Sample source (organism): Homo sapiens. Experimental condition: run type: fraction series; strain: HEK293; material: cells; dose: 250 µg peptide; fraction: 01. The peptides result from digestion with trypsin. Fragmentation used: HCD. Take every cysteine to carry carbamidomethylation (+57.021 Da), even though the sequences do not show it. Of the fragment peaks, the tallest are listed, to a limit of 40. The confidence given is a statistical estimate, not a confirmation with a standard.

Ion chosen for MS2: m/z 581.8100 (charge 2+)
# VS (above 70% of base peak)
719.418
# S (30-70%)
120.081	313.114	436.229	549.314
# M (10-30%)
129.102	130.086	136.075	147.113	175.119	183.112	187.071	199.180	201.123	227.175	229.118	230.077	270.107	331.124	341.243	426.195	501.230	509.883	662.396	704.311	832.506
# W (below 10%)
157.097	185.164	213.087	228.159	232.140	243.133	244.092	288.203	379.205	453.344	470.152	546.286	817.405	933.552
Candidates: {"[+43.0058]-GETLGLIGFGR": "99%"}
PTMs: carbamylation on the N-terminus
Formula: C51H83N15O16
Calculated monoisotopic mass: 1161.6142 Da
Error: -7.5 ppm
Explained intensity: 63%
Precursor neutral mass: 1161.605 Da
Peak assignments: 175.119 (y1), 232.140 (y2), 379.205 (y3), 436.229 (y4), 549.314 (y5), 662.396 (y6), 719.418 (y7), 832.506 (y8), 933.552 (y9), 230.077 (b2), 331.124 (b3), 501.230 (b5), 313.114 (b3-18), 426.195 (b4-18), 199.180 (int(LI-28)), 227.175 (int(LI)), 120.081 (imm F)